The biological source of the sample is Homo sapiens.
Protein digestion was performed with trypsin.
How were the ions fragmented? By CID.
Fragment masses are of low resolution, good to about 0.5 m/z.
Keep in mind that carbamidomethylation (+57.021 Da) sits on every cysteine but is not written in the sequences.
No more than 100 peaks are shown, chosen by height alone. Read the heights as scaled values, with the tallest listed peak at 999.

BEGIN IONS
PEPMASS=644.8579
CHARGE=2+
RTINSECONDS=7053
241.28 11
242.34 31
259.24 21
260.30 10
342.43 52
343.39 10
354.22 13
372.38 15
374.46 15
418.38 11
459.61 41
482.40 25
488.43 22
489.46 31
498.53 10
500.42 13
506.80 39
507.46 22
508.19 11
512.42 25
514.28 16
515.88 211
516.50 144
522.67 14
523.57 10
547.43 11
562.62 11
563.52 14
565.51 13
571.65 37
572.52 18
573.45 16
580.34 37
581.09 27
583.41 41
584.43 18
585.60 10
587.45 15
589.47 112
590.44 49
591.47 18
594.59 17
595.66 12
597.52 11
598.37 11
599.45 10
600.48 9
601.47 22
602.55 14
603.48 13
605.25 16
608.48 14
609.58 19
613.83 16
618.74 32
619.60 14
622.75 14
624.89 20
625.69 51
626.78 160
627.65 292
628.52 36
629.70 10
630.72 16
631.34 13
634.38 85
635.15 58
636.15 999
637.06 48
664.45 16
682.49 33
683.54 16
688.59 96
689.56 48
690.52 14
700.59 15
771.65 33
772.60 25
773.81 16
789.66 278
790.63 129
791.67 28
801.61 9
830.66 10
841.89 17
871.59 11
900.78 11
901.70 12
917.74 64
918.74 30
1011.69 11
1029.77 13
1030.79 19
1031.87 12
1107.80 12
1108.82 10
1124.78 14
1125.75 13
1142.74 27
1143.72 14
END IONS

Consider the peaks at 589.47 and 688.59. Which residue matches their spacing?
The step is 99.12; valine (V) has residue mass 99.07 and matches it.

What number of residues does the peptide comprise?
Its length is 11 residues.

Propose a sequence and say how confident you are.
EELKTVTNNLK 0.99

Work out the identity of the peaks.
242.34: y2-H2O
259.24: b2
459.61: y8 2+
482.40: b4-H2O
488.43: y4
583.41: b5-H2O
589.47: y5
590.44: y5 iso1
601.47: b5
636.15: precursor-H2O 2+
682.49: b6-H2O
688.59: y6
689.56: y6 iso1
771.65: y7-H2O
789.66: y7
790.63: y7 iso1
917.74: y8
918.74: y8 iso1

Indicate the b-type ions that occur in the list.
b2 and b5.

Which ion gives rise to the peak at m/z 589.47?
The m/z 589.47 peak is y5, meaning the last 5 residues (TNNLK), charge 1+.

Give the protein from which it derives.
Tropomyosin alpha-1 chain (TPM1, P09493), residues 195 to 205.

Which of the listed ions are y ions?
y4, y5, y6, y7 and y8.